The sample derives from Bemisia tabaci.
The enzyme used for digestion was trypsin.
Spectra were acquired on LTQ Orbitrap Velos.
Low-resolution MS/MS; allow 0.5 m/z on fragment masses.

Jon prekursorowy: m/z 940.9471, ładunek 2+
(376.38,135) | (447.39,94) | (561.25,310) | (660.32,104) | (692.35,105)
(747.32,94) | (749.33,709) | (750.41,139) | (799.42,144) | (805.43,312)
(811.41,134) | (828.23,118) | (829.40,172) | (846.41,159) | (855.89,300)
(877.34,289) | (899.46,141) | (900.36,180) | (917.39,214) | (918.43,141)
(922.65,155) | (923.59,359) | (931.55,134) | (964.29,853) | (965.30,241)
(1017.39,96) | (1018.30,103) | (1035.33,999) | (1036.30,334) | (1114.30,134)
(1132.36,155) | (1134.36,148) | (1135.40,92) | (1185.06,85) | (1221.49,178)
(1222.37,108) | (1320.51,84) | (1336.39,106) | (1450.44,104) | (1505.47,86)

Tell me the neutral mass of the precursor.
1879.880 Da; that is (m/z − 1.00728) times 2.

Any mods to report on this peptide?
No.

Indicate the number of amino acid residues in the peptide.
Its length is 18 residues.

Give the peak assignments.
447.39 = y_4 | 561.25 = y_5 | 660.32 = b_6 | 692.35 = y_6 | 747.32 = b_7 | 749.33 = y_7 | 750.41 = y_7 M+1 | 799.42 = y_15++ | 828.23 = b_8-H2O | 829.40 = b_8-NH3 | 846.41 = b_8 | 855.89 = y_16++ | 877.34 = y_8 | 899.46 = b_9-H2O | 900.36 = b_9-NH3 | 917.39 = b_9 | 918.43 = b_9 M+1 | 964.29 = y_9 | 965.30 = y_9 M+1 | 1017.39 = y_10-H2O | 1018.30 = y_10-NH3 | 1035.33 = y_10 | 1036.30 = y_10 M+1 | 1132.36 = b_11 | 1134.36 = y_11 | 1135.40 = y_11 M+1 | 1221.49 = y_12 | 1222.37 = y_12 M+1 | 1320.51 = b_13 | 1336.39 = y_13 | 1450.44 = y_14 | 1505.47 = b_15

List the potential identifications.
#1 VALFNDSVASQGMNASNR 99%

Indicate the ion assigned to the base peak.
The peak at m/z 1035.33 comes from y_10, that is, the last 10 residues (ASQGMNASNR), charge 1+.

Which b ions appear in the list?
b6, b7, b8, b9, b11, b13 and b15.